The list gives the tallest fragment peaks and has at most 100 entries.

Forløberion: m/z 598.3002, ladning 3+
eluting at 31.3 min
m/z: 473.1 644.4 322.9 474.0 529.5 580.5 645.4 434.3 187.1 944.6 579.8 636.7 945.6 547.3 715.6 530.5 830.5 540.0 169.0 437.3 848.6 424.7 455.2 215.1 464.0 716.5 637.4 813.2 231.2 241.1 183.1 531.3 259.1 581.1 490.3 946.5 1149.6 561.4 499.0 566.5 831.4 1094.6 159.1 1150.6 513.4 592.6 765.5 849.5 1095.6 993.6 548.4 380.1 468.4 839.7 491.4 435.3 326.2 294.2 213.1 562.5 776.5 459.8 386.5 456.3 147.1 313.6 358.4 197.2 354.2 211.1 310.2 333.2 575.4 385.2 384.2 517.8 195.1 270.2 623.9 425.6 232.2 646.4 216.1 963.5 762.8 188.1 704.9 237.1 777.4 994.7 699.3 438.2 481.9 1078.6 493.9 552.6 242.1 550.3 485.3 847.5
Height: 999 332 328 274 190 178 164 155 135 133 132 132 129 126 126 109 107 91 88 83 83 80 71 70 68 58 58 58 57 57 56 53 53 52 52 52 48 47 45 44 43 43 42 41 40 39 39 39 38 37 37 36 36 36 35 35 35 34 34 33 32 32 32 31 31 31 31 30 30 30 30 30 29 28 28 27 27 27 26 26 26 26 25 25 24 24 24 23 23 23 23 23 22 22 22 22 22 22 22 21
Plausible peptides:
1. PATDKWTYDAPLTTGR [0.99]
PTMs: none; Elemental formula: C80H121N21O26; Theoretical neutral mass: 1791.8792 Da; Intensity explained: 33%; Backbone bonds with an ion: 13 of 15; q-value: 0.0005; Protein: Kelch repeat protein (Ccel_0108, B8I4E2); Residues: 307-322; Taxon: Ruminiclostridium cellulolyticum; Observed mass: 1791.879 Da; Order not shown by the fragments: T14-R16
Fragment assignments:
644.4,y6
322.9,y6^2
645.4,y6 iso1
434.3,y4
547.3,y5
715.6,y7
830.5,y8
540.0,b9^2
169.0,b2
848.6,y15^2
215.1,y2-NH3
716.5,y7 iso1
1149.6,b10
831.4,y8 iso1
1094.6,y10
159.1,Imm-W
1150.6,b10 iso1
513.4,b5
993.6,y9
548.4,y5 iso1
435.3,y4 iso1
333.2,y3
385.2,b4
270.2,b3
963.5,b8
704.9,y12^2
994.7,y9 iso1
699.3,b6
1078.6,b9

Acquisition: Peptides were produced with trypsin as the protease. Instrument: LTQ Orbitrap Elite; fragmentation: HCD. Fragment tolerance: 0.5 m/z.